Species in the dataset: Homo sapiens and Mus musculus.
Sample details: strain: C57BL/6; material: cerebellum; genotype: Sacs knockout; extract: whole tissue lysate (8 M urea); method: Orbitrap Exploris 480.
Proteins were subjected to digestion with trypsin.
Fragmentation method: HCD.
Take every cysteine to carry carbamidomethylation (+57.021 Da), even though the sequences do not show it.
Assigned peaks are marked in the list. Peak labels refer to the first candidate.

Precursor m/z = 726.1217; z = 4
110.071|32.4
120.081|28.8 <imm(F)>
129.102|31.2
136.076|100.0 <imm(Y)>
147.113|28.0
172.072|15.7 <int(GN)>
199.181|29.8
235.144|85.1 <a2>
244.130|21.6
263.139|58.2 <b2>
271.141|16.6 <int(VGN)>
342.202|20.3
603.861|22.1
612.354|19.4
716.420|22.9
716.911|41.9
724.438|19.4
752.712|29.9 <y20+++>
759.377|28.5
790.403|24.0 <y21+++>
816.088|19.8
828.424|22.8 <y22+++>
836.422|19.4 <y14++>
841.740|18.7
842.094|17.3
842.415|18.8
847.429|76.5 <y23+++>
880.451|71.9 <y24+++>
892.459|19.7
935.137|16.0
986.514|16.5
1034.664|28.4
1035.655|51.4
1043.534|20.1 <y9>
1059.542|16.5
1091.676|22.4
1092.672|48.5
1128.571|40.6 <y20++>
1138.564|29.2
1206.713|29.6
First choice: VYVGNLGNNGNKTELERAFGYYGPLR [0.90]
PTMs: none
Elemental formula: C130H197N37O39
Calculated monoisotopic mass: 2900.4569 Da
Intensity explained: 48%
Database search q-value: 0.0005
From protein: Serine/arginine-rich splicing factor 3 (SRSF3, P84103)
Location: 12-37
Precursor neutral mass: 2900.458 Da
Order not fixed by the main ion series: V1-Y2, G7-K12, T13-R17, A18-R26